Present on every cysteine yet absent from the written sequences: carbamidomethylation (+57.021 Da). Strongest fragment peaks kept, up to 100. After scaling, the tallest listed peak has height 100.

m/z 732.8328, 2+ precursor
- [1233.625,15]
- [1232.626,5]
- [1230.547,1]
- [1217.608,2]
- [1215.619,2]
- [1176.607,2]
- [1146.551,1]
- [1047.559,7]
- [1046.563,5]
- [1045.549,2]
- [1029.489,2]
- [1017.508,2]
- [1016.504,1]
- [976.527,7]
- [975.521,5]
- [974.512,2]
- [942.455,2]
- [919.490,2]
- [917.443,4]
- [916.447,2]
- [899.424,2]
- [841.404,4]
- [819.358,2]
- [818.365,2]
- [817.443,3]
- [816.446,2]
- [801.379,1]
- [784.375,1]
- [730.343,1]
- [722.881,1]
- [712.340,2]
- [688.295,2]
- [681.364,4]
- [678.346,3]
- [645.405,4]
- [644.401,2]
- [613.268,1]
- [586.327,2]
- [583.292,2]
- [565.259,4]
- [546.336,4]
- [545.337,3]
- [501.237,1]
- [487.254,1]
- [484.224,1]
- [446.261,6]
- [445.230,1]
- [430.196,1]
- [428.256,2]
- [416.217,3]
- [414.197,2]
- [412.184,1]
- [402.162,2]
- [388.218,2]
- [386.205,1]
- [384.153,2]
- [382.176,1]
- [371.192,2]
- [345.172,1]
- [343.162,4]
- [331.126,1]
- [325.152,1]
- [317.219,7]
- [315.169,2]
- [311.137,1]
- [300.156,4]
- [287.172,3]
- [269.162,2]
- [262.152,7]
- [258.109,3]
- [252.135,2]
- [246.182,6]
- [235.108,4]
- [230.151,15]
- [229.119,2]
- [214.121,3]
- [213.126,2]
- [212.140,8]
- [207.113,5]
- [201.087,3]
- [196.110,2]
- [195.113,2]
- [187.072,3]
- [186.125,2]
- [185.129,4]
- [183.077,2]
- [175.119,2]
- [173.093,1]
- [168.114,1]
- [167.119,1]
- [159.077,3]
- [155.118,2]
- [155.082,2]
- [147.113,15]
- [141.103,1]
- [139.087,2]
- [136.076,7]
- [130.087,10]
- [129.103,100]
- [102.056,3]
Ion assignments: 175.119: y1+ +R | 262.152: y2+ +S | 565.259: y5+ +STD | 678.346: y6+ +I | 841.404: y7+ +Y | 942.455: y8+ +T | 1029.489: y9+ +S | 235.108: b2+ +YA | 207.113: a2+ | 136.076: Y immonium
Likeliest peptide: YASNSTYISTDSR (90%)
Elemental formula: C61H93N17O25; Monoisotopic mass: 1463.6529 Da; Mass error: -1.2 ppm; Cleavages seen: 8 of 12; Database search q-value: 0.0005; Organism: Neurospora crassa; Precursor neutral mass: 1463.651 Da; Order not fixed by the main ion series: Y1-A2, S3-N4, S9-D11

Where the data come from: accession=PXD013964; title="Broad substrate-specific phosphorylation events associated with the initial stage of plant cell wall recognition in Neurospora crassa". Origin (species): Neurospora crassa. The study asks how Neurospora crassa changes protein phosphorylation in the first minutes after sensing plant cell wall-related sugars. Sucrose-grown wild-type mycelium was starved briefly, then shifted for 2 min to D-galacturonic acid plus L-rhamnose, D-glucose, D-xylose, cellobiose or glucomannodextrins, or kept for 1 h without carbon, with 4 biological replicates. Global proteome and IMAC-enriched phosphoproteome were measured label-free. Protease: trypsin. The experiment used Q Exactive as its mass spectrometer.